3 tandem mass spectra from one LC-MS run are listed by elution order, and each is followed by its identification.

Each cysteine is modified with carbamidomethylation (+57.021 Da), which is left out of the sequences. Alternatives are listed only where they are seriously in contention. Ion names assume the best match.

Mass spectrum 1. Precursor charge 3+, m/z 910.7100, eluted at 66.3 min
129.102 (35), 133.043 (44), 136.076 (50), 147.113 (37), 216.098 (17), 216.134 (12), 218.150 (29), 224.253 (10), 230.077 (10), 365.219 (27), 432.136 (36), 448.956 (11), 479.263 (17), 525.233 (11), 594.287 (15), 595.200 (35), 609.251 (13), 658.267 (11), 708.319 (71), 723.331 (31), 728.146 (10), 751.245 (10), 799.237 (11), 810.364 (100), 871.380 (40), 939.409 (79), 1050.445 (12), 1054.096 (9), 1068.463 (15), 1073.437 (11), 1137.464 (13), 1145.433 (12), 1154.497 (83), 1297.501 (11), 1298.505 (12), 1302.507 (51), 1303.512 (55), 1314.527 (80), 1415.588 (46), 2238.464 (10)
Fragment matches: y1 +K = 147.113, y2 +A = 218.150, y3 +F = 365.219, y4 +N = 479.263, y5 +D = 594.287, y6 +E = 723.331, y7 +S = 810.364, y8 +E = 939.409, y10 +SQ = 1154.497, y11 +C = 1314.527, b2 +SK = 216.134, b5 +DYD = 609.251, b6 +V = 708.319, b7 +Y = 871.380, b9 +SD = 1073.437, b11 +ND = 1302.507, b12 +I = 1415.588, y1-H2O = 129.102, y9-NH3 = 1050.445, y9-H2O²⁺ = 525.233, y10-NH3 = 1137.464, y11-NH3 = 1297.501, internal-SQ = 216.098, internal-DN = 230.077, internal-SDND = 432.136, Imm-C(cam) = 133.043, Imm-Y = 136.076, y11-NH3+i = 1298.505, b11+i = 1303.512
Interpretation: SKDYDVYSDNDICSQESEDNFAK selected as M+1, 0.90
Matched intensity: 88%

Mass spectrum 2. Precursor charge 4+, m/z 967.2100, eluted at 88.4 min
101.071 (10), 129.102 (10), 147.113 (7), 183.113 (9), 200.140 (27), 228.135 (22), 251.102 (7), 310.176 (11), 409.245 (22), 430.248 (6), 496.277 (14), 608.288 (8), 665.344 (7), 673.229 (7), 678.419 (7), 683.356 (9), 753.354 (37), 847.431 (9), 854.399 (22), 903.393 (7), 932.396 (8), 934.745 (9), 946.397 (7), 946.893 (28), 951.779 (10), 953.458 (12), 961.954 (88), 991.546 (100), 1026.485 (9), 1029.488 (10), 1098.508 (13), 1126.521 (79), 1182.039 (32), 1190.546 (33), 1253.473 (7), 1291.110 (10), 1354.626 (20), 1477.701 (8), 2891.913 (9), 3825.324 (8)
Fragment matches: y1 +K = 147.113, y6 = 753.354, y7 +T = 854.399, y13 = 1477.701, y18²⁺ = 961.954, y22²⁺ = 1126.521, y23²⁺ +Q = 1190.546, y27²⁺ = 1354.626, b2 +QV = 228.135, b6 = 683.356, b10 = 1029.488, y1-H2O = 129.102, y23-NH3²⁺ = 1182.039, b6-H2O = 665.344, a1 = 101.071, a2 = 200.140
Interpretation: QVPVMQGTGMQGASIQGGSQPGGFSPGQNQVTPQDHEK selected as M+1, 0.90
Matched intensity: 56%

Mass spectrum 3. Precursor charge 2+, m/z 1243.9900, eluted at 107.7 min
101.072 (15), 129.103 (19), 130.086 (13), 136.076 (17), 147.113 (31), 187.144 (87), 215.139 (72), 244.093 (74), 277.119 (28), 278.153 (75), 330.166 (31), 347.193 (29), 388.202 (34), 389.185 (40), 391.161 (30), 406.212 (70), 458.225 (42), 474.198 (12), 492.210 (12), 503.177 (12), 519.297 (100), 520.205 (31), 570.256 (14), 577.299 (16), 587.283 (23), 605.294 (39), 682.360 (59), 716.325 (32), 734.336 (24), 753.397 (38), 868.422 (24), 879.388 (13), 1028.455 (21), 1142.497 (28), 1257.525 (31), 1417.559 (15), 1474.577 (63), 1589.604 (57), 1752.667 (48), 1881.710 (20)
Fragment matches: y1 +K = 147.113, y2 +M = 278.153, y3 +Q = 406.212, y4 +L = 519.297, y5 +Y = 682.360, y6 +A = 753.397, y7 +D = 868.422, y8 +C = 1028.455, y9 +N = 1142.497, y10 +D = 1257.525, y11 +C = 1417.559, y12 +G = 1474.577, y13 +D = 1589.604, y14 +Y = 1752.667, y15 +E = 1881.710, b2 +TI = 215.139, b3 +D = 330.166, b4 +Q = 458.225, b5 +F = 605.294, b6 +E = 734.336, y1-H2O = 129.103, y1-NH3 = 130.086, y3-H2O = 388.202, y3-NH3 = 389.185, b5-H2O = 587.283, b6-H2O = 716.325, b7-H2O = 879.388, a2 = 187.144, a5 = 577.299, internal-DQ = 244.093, internal-FE = 277.119, internal-DQF = 391.161, internal-DQFE = 520.205, Imm-Q = 101.072, Imm-Y = 136.076
Interpretation: TIDQFEYDGCDNCDAYLQMK selected as M+1, 0.90
Matched intensity: 94%

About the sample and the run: organism=Homo sapiens. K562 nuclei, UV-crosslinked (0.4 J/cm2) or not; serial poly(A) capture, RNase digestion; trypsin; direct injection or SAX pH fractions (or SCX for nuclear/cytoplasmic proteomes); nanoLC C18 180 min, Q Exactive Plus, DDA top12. Sample details: strain: K562; material: cytoplasmic fraction; extract: total protein; method: nanoLC-MS/MS Q Exactive Plus, data-dependent. Digestion of the proteins employed trypsin. Fragmentation type: HCD.